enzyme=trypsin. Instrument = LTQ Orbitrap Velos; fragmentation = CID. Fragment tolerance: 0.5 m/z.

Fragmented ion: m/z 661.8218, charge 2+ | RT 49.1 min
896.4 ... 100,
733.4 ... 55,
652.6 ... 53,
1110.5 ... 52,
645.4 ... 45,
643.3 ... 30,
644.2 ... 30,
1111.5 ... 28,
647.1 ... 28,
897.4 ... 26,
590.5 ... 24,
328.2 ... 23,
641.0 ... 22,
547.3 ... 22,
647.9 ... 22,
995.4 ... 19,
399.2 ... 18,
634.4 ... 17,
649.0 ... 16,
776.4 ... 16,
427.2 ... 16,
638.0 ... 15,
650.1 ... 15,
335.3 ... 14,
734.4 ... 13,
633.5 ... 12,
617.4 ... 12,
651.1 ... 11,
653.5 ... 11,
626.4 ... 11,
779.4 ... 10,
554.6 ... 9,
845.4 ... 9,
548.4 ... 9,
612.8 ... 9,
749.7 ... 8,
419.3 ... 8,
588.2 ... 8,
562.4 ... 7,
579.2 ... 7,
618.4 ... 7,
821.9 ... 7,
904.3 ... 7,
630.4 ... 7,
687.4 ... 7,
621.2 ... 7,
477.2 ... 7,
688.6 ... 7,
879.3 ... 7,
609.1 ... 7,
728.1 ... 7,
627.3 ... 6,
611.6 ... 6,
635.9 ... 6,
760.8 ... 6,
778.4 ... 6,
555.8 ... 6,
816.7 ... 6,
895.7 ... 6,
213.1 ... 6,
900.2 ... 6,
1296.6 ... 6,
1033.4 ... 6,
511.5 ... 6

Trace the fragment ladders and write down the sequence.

Precursor (2+) at m/z 661.8218: neutral mass 1321.629 Da.

The y ladder begins at 19.018 (water plus a proton) and is read from the C-terminus:
y? 419.3: +400.3 = residues not identified by this step
y? 547.3: +128.0 = K/Q
y? 733.4: +186.1 = W
y? 896.4: +163.0 = Y
y? 995.4: +99.0 = V
y? 1110.5: +115.1 = D
Gap between the last y ion and the whole peptide (MH+): 212.1 = a gap that fits D + P, or L/I + V (order open)

b series, read from the N-terminus, beginning at a proton (1.007):
b2 213.1: +212.1 = a gap that fits D + P, or L/I + V (order open)
b3 328.2: +115.1 = D
b4 427.2: +99.0 = V
b5 590.5: +163.3 = Y
b6 776.4: +185.9 = W
b8 1033.4: +257.0 = a gap that fits A + W, or E + K/Q, or R + T (order open)
The gap from the last b ion to the whole peptide (MH+, less water) is 271.2, which corresponds to a gap that fits D + R (order open)

b 1033.4 plus y 419.3 differs from the neutral mass plus two protons by 129.1 = E

Reading, N- to C-terminus: [gap 212.1]DVYW(K/Q)E[gap 271.2] (unresolved stretches are given as masses).

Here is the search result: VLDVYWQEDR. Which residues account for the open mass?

VL weighs 212.152, for the gap of 212.1.
DR weighs 271.128, for the gap of 271.2.
The whole peptide comes to 1321.630 Da, against 1321.629 measured.

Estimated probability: 99%
Peak annotations: 213.1 (b2), 328.2 (b3), 419.3 (y3), 427.2 (b4), 547.3 (y4), 548.4 (y4 M+1), 562.4 (a5), 590.5 (b5), 652.6 (parent-18^2+), 733.4 (y5), 734.4 (y5 M+1), 776.4 (b6), 879.3 (y6-17), 896.4 (y6), 897.4 (y6 M+1), 995.4 (y7), 1033.4 (b8), 1110.5 (y8), 1111.5 (y8 M+1)